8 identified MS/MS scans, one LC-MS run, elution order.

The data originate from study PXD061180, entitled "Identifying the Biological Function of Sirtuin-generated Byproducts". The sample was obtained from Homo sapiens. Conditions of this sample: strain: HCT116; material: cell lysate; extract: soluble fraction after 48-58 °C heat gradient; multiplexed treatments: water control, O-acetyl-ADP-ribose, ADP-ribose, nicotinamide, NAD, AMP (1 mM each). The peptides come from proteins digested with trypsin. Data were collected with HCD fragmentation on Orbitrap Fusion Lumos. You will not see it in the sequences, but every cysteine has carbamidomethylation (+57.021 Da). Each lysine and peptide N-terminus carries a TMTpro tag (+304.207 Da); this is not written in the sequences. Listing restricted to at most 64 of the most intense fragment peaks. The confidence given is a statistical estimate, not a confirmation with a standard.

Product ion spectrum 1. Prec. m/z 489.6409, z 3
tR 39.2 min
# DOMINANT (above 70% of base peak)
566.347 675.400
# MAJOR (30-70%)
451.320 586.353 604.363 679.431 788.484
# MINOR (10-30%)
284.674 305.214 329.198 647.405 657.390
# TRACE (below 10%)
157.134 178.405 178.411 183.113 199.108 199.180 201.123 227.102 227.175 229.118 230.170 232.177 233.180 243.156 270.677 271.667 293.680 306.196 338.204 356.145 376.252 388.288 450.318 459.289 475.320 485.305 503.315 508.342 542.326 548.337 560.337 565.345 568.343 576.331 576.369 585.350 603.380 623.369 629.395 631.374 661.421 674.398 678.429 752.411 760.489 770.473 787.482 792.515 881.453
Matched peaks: 451.320 (y1 +K) | 566.347 (y2 +D) | 679.431 (y3 +L) | 792.515 (y4 +L) | 503.315 (b2 +PT) | 604.363 (b3 +T) | 675.400 (b4 +A) | 788.484 (b5 +L) | 548.337 (y2-H2O) | 661.421 (y3-H2O) | 485.305 (b2-H2O) | 586.353 (b3-H2O) | 657.390 (b4-H2O) | 770.473 (b5-H2O) | 475.320 (a2) | 576.369 (a3) | 647.405 (a4) | 760.489 (a5) | 199.180 (int. LL-CO) | 201.123 (int. LD-CO) | 227.175 (int. LL) | 229.118 (int. LD) | 305.214 (intact tag)
Peptide candidates:
1. PTTALLDK (confidence 90%)
Precursor mass error: +0.5 ppm; Matched intensity: 77%

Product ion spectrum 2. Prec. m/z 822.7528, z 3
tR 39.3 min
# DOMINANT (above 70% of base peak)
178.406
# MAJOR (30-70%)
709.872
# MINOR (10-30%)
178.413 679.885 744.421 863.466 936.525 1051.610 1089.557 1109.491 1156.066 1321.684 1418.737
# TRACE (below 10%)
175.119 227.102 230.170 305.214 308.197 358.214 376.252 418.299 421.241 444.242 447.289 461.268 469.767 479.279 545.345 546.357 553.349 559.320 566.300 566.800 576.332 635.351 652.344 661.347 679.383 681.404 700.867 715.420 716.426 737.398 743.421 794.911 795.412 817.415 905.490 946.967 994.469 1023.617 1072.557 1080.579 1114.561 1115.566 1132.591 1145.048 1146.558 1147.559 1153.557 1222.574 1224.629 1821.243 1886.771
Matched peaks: 175.119 (y1 +R) | 559.320 (y5) | 715.420 (y6 +R) | 358.214 (y6++) | 444.242 (y8++ +GD) | 566.300 (y10++ +PF) | 679.383 (y12++ +LI) | 376.252 (b1 +A) | 447.289 (b2 +A) | 576.332 (b3 +E) | 994.469 (b7) | 1109.491 (b8 +D) | 1222.574 (b9 +L) | 1114.561 (y10-NH3) | 305.214 (intact tag) | 1115.566 (y10-NH3 isotope)
Peptide candidates:
1. AAETSDDDLIPFGDRPTVSR (confidence 90%)
Precursor mass error: +0.3 ppm; Matched intensity: 14%; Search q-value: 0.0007; Source protein: Roquin-1 (RC3H1, Q5TC82)

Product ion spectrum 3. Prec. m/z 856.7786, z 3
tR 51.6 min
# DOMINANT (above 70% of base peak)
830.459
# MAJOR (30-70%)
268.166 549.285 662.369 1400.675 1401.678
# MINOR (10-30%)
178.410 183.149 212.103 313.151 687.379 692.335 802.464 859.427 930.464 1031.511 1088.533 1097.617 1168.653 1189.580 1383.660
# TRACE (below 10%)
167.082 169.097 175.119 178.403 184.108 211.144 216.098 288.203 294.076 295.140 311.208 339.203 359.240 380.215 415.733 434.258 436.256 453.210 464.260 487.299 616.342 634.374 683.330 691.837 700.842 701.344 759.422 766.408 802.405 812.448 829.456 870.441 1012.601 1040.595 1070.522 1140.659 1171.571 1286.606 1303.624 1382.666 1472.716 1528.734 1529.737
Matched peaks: 175.119 (y1 +R) | 288.203 (y2 +L) | 359.240 (y3 +A) | 487.299 (y4 +Q) | 616.342 (y5 +E) | 687.379 (y6 +A) | 802.405 (y7 +D) | 859.427 (y8 +G) | 930.464 (y9 +A) | 1031.511 (y10 +T) | 1088.533 (y11 +G) | 1189.580 (y12 +T) | 1303.624 (y13 +N) | 1400.675 (y14 +P) | 700.842 (y14++) | 1528.734 (y16 +GA) | 434.258 (b1 +E) | 549.285 (b2 +D) | 662.369 (b3 +L) | 759.422 (b4 +P) | 830.459 (b5 +A) | 1040.595 (b7 +PL) | 1097.617 (b8 +G) | 1168.653 (b9 +A) | 1070.522 (y11-H2O) | 1171.571 (y12-H2O) | 1286.606 (y13-NH3) | 1382.666 (y14-H2O) | 1383.660 (y14-NH3) | 691.837 (y14-H2O++) | 692.335 (y14-NH3++) | 812.448 (b5-H2O) | 634.374 (a3) | 802.464 (a5) | 1012.601 (a7) | 1140.659 (a9) | 169.097 (int. PA) | 183.149 (int. LP-CO) | 184.108 (int. PN-CO) | 211.144 (int. LP) | 212.103 (int. PN) | 216.098 (int. NT) | 268.166 (int. PLG) | 295.140 (int. PNT-H2O) | 313.151 (int. PNT) | 339.203 (int. APLG) | 436.256 (int. PAPLG) | 701.344 (y14++ isotope) | 1401.678 (y14 isotope) | 1529.737 (y16 isotope)
Peptide candidates:
1. EDLPAPLGAPNTGTAGDAEQALR (confidence 99%)
Precursor mass error: -0.5 ppm; Matched intensity: 90%; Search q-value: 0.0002; Source protein: Kinesin light chain 3 (KLC3, Q6P597)

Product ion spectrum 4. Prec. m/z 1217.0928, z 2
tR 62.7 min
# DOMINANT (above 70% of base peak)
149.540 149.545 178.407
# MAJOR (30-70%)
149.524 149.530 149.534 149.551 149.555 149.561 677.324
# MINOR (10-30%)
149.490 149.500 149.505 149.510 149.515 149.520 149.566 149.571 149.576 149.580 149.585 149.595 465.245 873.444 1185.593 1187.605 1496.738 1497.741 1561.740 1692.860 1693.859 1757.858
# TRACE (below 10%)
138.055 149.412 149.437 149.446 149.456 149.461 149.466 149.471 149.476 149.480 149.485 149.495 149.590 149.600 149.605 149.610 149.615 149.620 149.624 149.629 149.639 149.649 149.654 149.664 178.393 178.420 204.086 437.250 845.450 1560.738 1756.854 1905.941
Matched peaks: 1187.605 (y10) | 1560.738 (y13 +PM(+15.99)E) | 1756.854 (y15 +PV) | 465.245 (b1 +C) | 677.324 (b3 +PD) | 873.444 (b5 +PV) | 1496.738 (y13-CH4SO) | 1692.860 (y15-CH4SO) | 437.250 (a1) | 845.450 (a5) | 1497.741 (y13-CH4SO isotope) | 1561.740 (y13 isotope) | 1693.859 (y15-CH4SO isotope)
Peptide candidates:
1. CPDPVPM(+15.99)EPSVVEVICER (confidence 90%)
Precursor mass error: +0.0 ppm; Matched intensity: 19%; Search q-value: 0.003; Source protein: Vacuolar protein sorting-associated protein 51 homolog (VPS51, Q9UID3)

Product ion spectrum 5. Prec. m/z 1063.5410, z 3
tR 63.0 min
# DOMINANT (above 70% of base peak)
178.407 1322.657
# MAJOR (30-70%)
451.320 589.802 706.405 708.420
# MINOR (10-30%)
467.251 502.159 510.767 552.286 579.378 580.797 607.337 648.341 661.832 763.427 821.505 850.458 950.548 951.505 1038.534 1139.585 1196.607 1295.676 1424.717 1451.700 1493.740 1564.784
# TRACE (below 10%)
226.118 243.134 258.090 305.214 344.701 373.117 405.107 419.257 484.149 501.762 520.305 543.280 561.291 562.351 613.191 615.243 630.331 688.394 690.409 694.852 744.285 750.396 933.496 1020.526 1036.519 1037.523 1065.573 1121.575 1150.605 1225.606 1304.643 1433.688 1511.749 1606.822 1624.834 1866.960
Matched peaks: 451.320 (y1 +K) | 579.378 (y2 +Q) | 708.420 (y3 +E) | 821.505 (y4 +I) | 950.548 (y5 +E) | 1065.573 (y6 +D) | 1225.606 (y7 +C) | 1322.657 (y8 +P) | 661.832 (y8++) | 1451.700 (y9 +E) | 1564.784 (y10 +L) | 419.257 (b1 +N) | 520.305 (b2 +T) | 607.337 (b3 +S) | 706.405 (b4 +V) | 763.427 (b5 +G) | 850.458 (b6 +S) | 951.505 (b7 +T) | 1038.534 (b8 +S) | 1139.585 (b9 +T) | 1196.607 (b10 +G) | 1295.676 (b11 +V) | 1424.717 (b12 +E) | 1511.749 (b13 +S) | 1624.834 (b14 +I) | 1866.960 (b16 +LE) | 562.351 (y2-NH3) | 690.409 (y3-H2O) | 1304.643 (y8-H2O) | 1433.688 (y9-H2O) | 688.394 (b4-H2O) | 933.496 (b7-H2O) | 1020.526 (b8-H2O) | 1121.575 (b9-H2O) | 1493.740 (b13-H2O) | 1606.822 (b14-H2O) | 243.134 (int. LE) | 258.090 (int. PC) | 373.117 (int. PCD) | 405.107 (int. CDE) | 502.159 (int. EPCD) | 615.243 (int. PCDEI) | 744.285 (int. PCDEIE) | 305.214 (intact tag)
Peptide candidates:
1. NTSVGSTSTGVESILEPCDEIEQK (confidence 99%)
Precursor mass error: -1.2 ppm; Matched intensity: 69%; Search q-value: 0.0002; Source protein: EEIG family member 2 (EEIG2, Q5T8I3)

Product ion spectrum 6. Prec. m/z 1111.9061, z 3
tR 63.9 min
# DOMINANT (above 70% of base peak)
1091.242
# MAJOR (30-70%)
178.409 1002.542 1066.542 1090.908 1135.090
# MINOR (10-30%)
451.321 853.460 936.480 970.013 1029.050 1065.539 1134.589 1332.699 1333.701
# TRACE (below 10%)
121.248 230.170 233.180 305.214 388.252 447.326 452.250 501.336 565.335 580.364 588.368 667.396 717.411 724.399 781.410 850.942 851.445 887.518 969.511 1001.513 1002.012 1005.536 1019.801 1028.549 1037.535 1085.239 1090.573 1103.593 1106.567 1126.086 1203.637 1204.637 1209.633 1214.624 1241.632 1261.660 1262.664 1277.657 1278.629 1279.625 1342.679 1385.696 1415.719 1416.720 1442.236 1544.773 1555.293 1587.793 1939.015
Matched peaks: 451.321 (y1 +K) | 580.364 (y2 +E) | 667.396 (y3 +S) | 853.460 (y5 +GE) | 1065.539 (y7 +PD) | 1261.660 (y9 +PV) | 1332.699 (y10 +A) | 1544.773 (y12 +PD) | 850.942 (y13++ +R) | 1028.549 (y16++ +LLE) | 1134.589 (y18++ +PD) | 452.250 (b1 +M(+15.99)) | 565.335 (b2 +I) | 781.410 (b4 +SE) | 1066.542 (b7 +GLD) | 1278.629 (b9 +PD) | 1001.513 (b15++) | 1135.090 (b18++ +APV) | 501.336 (b2-CH4SO) | 588.368 (b3-CH4SO) | 717.411 (b4-CH4SO) | 887.518 (b6-CH4SO) | 1002.542 (b7-CH4SO) | 1214.624 (b9-CH4SO) | 1126.086 (b18-H2O++) | 1090.573 (p-CH4SO+++) | 724.399 (int. PDLLER) | 305.214 (intact tag) | 851.445 (y13++ isotope) | 1002.012 (b15++ isotope) | 1029.050 (y16++ isotope) | 1262.664 (y9 isotope) | 1279.625 (b9 isotope) | 1333.701 (y10 isotope)
Peptide candidates:
1. M(+15.99)ISEGLDPDLLERPDAPVPDGESEK (confidence 99%)
Precursor mass error: +0.7 ppm; Matched intensity: 53%; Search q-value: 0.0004; Source protein: WASH complex subunit 3 (WASHC3, Q9Y3C0)

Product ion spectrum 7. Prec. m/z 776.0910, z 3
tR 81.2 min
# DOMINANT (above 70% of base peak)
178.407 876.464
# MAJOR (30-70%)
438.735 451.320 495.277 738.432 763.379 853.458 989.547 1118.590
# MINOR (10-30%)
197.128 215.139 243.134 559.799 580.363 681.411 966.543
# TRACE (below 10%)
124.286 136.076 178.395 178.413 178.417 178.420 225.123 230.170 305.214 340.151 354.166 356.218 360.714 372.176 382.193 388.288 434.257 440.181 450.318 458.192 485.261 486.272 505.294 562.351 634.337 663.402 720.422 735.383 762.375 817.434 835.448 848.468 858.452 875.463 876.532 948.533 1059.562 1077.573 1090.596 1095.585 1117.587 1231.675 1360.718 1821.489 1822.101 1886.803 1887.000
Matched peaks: 451.320 (y1 +K) | 580.363 (y2 +E) | 681.411 (y3 +T) | 738.432 (y4 +G) | 853.458 (y5 +D) | 966.543 (y6 +I) | 1095.585 (y7 +E) | 434.257 (b1 +E) | 505.294 (b2 +A) | 634.337 (b3 +E) | 763.379 (b4 +E) | 876.464 (b5 +L) | 989.547 (b6 +I) | 1118.590 (b7 +E) | 1231.675 (b8 +I) | 1360.718 (b9 +E) | 562.351 (y2-H2O) | 663.402 (y3-H2O) | 720.422 (y4-H2O) | 360.714 (y4-H2O++) | 835.448 (y5-H2O) | 948.533 (y6-H2O) | 1077.573 (y7-H2O) | 858.452 (b5-H2O) | 735.383 (a4) | 848.468 (a5) | 1090.596 (a7) | 215.139 (int. EL-CO) | 225.123 (int. EL-H2O) | 243.134 (int. EL) | 354.166 (int. EEL-H2O) | 356.218 (int. ELI) | 372.176 (int. EEL) | 485.261 (int. EELI) | 305.214 (intact tag)
Peptide candidates:
1. EAEELIEIEIDGTEK (confidence 99%)
Precursor mass error: +2.7 ppm; Matched intensity: 68%; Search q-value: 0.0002; Source protein: GA-binding protein alpha chain (GABPA, Q06546)

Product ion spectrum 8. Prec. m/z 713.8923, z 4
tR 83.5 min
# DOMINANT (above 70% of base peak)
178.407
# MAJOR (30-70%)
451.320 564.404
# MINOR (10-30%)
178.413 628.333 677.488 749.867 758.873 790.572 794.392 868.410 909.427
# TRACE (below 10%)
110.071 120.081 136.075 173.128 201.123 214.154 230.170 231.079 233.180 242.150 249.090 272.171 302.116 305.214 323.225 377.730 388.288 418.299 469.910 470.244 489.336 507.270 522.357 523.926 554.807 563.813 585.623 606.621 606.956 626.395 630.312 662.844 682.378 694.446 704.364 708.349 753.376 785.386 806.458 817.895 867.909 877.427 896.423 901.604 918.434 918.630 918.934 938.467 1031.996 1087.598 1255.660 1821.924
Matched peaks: 451.320 (y1 +K) | 564.404 (y2 +L) | 677.488 (y3 +L) | 790.572 (y4 +I) | 918.630 (y5 +Q) | 489.336 (b2 +AL) | 626.395 (b3 +H) | 377.730 (b4++ +Q) | 507.270 (b7++ +GDS) | 563.813 (b8++ +L) | 1255.660 (b9 +E) | 628.333 (b9++) | 708.349 (b10++ +C) | 758.873 (b11++ +T) | 794.392 (b12++ +A) | 867.909 (b13++ +M(+15.99)) | 918.434 (b14++ +T) | 1031.996 (b16++ +VQ) | 901.604 (y5-NH3) | 554.807 (b8-H2O++) | 749.867 (b11-H2O++) | 785.386 (b12-H2O++) | 909.427 (b14-H2O++) | 173.128 (int. SL-CO) | 201.123 (int. SL) | 214.154 (int. QI-CO) | 231.079 (int. M(+15.99)T-H2O) | 242.150 (int. QI) | 249.090 (int. M(+15.99)T) | 110.071 (imm. H) | 305.214 (intact tag) | 868.410 (b13++ isotope) | 918.934 (b14++ isotope)
Peptide candidates:
1. ALHQGDSLECTAM(+15.99)TVQILLK (confidence 98%)
Precursor mass error: -1.1 ppm; Matched intensity: 59%; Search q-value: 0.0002; Source protein: Coatomer subunit epsilon (COPE, O14579)